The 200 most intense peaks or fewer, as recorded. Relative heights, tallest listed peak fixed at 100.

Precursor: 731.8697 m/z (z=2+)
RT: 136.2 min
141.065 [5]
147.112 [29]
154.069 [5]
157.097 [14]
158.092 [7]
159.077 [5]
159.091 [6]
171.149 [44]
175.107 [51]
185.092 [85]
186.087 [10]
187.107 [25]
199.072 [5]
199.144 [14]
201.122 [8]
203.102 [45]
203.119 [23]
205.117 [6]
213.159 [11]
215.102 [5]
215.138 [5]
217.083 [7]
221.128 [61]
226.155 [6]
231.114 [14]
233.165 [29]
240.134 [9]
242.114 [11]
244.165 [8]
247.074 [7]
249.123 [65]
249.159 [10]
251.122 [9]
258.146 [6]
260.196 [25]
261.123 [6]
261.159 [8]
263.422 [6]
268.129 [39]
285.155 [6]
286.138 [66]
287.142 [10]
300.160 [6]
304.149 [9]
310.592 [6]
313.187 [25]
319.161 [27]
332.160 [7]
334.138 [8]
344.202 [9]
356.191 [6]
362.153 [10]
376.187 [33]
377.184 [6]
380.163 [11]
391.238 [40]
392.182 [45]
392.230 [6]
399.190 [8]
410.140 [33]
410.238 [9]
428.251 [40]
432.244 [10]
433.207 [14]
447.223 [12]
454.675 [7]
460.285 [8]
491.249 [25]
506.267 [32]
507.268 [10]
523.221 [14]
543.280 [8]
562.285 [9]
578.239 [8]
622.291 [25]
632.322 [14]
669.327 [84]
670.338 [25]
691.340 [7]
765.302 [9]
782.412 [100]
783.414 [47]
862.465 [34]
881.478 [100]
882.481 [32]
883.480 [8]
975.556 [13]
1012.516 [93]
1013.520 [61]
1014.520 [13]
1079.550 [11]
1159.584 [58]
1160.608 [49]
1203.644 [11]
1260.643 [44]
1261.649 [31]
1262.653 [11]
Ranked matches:
- TTTFMVLYDMLK: 99%
Mods: none; Elemental formula: C67H107N13O19S2; Calculated mass: 1461.7248 Da; Bond coverage: 10 of 11; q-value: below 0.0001; Protein's organism: Bdellovibrio bacteriovorus; Observed mass: 1461.725 Da; Order not fixed by the main ion series: none
Identified fragments:
y1	147.11
a2	175.11
b2-H2O	185.09
b2	203.10
int MV-CO	203.12
int VL	213.16
int TF-CO	221.13
int MV	231.11
int DM	247.07
int TF	249.12
y2	260.20
b3-H2O	286.14
b3-H2O iso1	287.14
b3	304.15
int MVL	344.20
int TFM-H2O	362.15
int TFM	380.16
y3	391.24
int LYD	392.18
int YDM	410.14
b4-H2O	433.21
int VLYD	491.25
y4	506.27
y4 iso1	507.27
int LYDM	523.22
y5	669.33
y6	782.41
y6 iso1	783.41
y7	881.48
y7 iso1	882.48
y7 iso2	883.48
y8	1012.52
y8 iso1	1013.52
y8 iso2	1014.52
y9	1159.58
y10	1260.64
y10 iso1	1261.65
y10 iso2	1262.65

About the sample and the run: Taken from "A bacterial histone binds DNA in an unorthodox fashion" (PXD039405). Experimental condition: organism: Bdellovibrio bacteriovorus; material: cells; extract: whole cell extract; method: Q Exactive, HCD, 120 min gradient. The protein sample was treated with trypsin for digestion. How were the ions fragmented? By HCD.